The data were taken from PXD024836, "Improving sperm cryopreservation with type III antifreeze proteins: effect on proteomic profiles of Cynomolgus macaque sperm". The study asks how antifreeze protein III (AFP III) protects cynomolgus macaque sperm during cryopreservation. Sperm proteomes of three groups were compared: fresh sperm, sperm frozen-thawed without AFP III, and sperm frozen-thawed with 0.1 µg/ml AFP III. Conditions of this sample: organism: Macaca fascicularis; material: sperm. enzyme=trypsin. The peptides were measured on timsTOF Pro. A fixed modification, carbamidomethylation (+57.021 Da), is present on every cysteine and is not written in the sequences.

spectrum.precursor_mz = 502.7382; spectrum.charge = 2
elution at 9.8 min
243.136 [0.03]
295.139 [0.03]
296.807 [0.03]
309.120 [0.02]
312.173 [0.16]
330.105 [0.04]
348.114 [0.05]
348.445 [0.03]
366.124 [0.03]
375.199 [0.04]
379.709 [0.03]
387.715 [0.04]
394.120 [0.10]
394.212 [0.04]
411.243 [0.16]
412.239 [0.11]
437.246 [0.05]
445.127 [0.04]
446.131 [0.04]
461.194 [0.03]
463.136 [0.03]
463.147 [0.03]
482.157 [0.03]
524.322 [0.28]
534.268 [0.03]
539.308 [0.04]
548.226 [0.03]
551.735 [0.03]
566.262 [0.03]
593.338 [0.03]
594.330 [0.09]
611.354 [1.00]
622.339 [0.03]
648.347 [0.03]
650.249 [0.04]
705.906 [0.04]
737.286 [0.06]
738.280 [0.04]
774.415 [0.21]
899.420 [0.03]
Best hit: DDYSIVHR (99%)
Mods: none; Molecular formula: C43H65N13O15; Theoretical neutral mass: 1003.4723 Da; Share of listed intensity explained: 69%; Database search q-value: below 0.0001; Observed mass: 1003.462 Da
Identified fragments:
243.136 [0.03] (?)
295.139 [0.03] (?)
296.807 [0.03] (?)
309.120 [0.02] (?)
312.173 [0.16] (y2)
330.105 [0.04] (?)
348.114 [0.05] (?)
348.445 [0.03] (?)
366.124 [0.03] (a3)
375.199 [0.04] (?)
379.709 [0.03] (?)
387.715 [0.04] (y6++)
394.120 [0.10] (b3)
394.212 [0.04] (y3-NH3)
411.243 [0.16] (y3)
412.239 [0.11] (?)
437.246 [0.05] (int(SIVH))
445.127 [0.04] (?)
446.131 [0.04] (?)
461.194 [0.03] (?)
463.136 [0.03] (?)
463.147 [0.03] (b4-H2O)
482.157 [0.03] (?)
524.322 [0.28] (y4)
534.268 [0.03] (?)
539.308 [0.04] (?)
548.226 [0.03] (?)
551.735 [0.03] (?)
566.262 [0.03] (?)
593.338 [0.03] (y5-H2O)
594.330 [0.09] (y5-NH3)
611.354 [1.00] (y5)
622.339 [0.03] (?)
648.347 [0.03] (?)
650.249 [0.04] (?)
705.906 [0.04] (?)
737.286 [0.06] (?)
738.280 [0.04] (?)
774.415 [0.21] (y6)
899.420 [0.03] (?)